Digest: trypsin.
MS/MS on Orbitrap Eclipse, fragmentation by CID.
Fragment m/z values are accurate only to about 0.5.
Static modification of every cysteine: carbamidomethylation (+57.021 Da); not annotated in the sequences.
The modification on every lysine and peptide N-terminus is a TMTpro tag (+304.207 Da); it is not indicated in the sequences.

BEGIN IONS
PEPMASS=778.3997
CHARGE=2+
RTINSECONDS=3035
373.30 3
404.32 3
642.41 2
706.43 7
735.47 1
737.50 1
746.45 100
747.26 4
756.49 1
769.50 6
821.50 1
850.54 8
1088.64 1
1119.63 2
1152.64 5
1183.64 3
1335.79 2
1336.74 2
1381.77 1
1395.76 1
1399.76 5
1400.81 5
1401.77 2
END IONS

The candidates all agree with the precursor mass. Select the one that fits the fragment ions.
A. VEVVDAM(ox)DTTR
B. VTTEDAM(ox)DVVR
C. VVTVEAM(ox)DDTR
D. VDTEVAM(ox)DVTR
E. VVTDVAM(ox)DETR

Answer: B

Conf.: very strong, 99%
What each peak is: y3 at 373.30; b1 at 404.32; y6 at 706.43; b4 at 735.47; prec-H2O++ at 769.50; b5 at 850.54; y10 at 1152.64; b8 at 1183.64; b10 at 1381.77